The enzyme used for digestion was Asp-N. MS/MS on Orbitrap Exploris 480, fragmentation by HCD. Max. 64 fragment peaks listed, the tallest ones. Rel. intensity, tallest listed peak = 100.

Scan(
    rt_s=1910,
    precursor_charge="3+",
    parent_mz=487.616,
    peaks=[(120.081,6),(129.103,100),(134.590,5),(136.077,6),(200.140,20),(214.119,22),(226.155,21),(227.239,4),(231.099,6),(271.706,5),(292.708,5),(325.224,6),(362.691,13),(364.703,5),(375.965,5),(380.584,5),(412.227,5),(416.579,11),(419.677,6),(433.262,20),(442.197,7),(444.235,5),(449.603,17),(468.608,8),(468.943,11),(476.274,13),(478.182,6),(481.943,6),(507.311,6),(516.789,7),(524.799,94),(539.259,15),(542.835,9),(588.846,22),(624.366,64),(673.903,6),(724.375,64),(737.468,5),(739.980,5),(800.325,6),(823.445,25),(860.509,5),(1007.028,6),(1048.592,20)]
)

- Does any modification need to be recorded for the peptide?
  None.

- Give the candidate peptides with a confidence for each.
  GGVAKPKVGKSRNY, 99%

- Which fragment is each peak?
  - 136.077: imm. Y
- 200.140: int(AK)
- 214.119: b3
- 226.155: int(KP)
- 325.224: int(PKV)
- 362.691: y6 2+
- 412.227: y7 2+
- 416.579: y11 3+
- 449.603: y12 3+
- 468.608: y13 3+
- 468.943: y13 3+ iso1
- 476.274: y8 2+
- 481.943: p-NH3 3+
- 524.799: y9 2+
- 539.259: y4
- 588.846: y10 2+
- 624.366: y11 2+
- 673.903: y12 2+
- 724.375: y6
- 737.468: b8
- 823.445: y7
- 1048.592: y9